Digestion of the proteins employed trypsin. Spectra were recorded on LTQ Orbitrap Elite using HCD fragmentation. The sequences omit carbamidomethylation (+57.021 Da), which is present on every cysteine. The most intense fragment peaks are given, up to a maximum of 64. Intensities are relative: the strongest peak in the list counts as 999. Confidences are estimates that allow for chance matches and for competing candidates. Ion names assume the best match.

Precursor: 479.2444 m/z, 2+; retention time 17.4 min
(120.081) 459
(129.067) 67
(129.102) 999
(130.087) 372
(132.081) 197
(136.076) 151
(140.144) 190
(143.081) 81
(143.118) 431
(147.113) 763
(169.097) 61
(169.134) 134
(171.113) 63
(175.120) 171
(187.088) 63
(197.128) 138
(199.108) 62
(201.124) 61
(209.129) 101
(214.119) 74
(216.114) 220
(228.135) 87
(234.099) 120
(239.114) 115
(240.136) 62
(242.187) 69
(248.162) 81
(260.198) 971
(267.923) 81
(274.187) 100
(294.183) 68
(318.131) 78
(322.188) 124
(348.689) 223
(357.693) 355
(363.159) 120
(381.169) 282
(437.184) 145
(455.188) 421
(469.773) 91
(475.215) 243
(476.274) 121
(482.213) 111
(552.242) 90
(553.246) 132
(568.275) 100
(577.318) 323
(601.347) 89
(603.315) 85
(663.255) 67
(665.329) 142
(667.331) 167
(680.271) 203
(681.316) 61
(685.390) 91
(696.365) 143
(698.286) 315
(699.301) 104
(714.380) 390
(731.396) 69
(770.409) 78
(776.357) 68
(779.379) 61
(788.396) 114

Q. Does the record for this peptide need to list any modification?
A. Negative.

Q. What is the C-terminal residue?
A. Lysine, symbol K.

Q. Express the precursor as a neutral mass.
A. 956.474 Da, i.e. (m/z − 1.00728) × 2.

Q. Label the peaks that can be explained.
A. y(1) 147.113, y(2) 260.198, y(4) 476.274, y(5) 577.318, y(6) 714.380, y(6)++ 357.693, b(3) 381.169, b(4) 482.213, b(6) 698.286, y(1)-H2O 129.102, y(1)-NH3 130.087, y(2)-H2O 242.187, y(6)-H2O 696.365, y(6)-H2O++ 348.689, b(3)-H2O 363.159, a(2) 216.114, int(HT) 239.114, int(TTD) 318.131, int(HTTD) 455.188

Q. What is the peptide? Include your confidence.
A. GWHTTDLK
Estimated probability: 99%

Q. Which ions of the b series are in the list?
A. b3, b4 and b6.

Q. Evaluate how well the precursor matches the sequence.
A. m/z (calc) = 479.2431; error = +2.8 ppm.

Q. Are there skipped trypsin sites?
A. No, none.

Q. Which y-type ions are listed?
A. y1, y2, y4, y5 and y6.